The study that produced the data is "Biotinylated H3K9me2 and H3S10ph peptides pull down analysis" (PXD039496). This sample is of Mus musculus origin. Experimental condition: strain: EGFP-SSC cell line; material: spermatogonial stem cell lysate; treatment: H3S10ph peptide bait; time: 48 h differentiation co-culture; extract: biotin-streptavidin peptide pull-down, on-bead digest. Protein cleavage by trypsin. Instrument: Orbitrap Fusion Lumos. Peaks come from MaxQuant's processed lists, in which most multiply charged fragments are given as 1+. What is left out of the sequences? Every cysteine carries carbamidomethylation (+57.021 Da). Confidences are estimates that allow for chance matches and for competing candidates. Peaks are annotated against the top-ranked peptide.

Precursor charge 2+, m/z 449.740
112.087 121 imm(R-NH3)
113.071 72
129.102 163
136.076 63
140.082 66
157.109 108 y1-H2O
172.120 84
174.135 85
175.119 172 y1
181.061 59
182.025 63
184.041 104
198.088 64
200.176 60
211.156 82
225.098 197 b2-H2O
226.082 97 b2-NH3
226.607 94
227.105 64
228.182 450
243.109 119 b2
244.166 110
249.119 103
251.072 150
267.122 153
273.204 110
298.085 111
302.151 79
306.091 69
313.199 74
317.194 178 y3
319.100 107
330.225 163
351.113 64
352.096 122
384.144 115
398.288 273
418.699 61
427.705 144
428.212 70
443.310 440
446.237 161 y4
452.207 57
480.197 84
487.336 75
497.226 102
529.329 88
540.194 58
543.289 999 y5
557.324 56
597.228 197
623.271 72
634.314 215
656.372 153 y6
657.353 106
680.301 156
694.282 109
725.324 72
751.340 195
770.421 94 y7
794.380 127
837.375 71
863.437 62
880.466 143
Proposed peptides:
1) QNLPEAAR (99%)
Modifications: none | Chemical formula: C37H63N13O13 | Calculated monoisotopic mass: 897.4668 Da | Matched intensity: 28% | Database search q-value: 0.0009 | Protein's organism: Mus musculus | Residues whose order the peaks leave open: none